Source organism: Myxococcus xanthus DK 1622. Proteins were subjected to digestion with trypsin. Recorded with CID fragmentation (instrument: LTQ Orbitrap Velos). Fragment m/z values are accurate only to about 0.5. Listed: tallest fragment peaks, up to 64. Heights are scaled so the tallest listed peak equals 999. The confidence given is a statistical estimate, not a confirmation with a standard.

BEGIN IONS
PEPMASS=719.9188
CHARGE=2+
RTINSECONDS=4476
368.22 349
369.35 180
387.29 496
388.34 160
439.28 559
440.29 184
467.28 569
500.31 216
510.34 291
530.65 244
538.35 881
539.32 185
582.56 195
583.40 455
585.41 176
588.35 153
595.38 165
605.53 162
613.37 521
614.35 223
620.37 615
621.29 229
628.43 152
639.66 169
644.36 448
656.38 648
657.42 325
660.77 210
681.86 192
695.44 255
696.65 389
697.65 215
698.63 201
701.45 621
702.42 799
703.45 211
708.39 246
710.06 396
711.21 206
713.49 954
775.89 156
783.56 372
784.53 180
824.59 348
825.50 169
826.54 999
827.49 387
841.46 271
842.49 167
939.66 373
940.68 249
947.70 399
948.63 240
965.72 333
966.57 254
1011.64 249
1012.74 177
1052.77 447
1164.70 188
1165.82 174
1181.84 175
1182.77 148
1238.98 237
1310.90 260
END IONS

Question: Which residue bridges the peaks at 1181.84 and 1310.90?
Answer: The spacing comes out at 129.06. That corresponds to glutamate (E), residue mass 129.04.

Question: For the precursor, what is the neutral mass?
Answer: 1437.823 Da, obtained as 2 × (m/z − 1.00728).

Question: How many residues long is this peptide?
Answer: It has 13 residues.

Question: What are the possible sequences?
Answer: KEELLLGPGDLVR (0.99)

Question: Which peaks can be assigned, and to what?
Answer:
656.38,y(6)
713.49,y(7)
826.54,y(8)
939.66,y(9)
1052.77,y(10)
1181.84,y(11)
1310.90,y(12)
500.31,b(4)
613.37,b(5)
783.56,b(7)
583.40,b(11)^2+
695.44,y(7)-H2O
1164.70,y(11)-NH3
595.38,b(5)-H2O
585.41,a(5)
387.29,b(3) or y(3)
614.35,b(5) isotope
657.42,y(6) isotope
784.53,b(7) isotope
827.49,y(8) isotope
940.68,y(9) isotope
1182.77,y(11) isotope

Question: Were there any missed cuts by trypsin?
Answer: 1, on the C-terminal side of K1.

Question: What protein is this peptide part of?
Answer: Transcription termination factor Rho (rho, Q1D0P8), residues 369 to 381.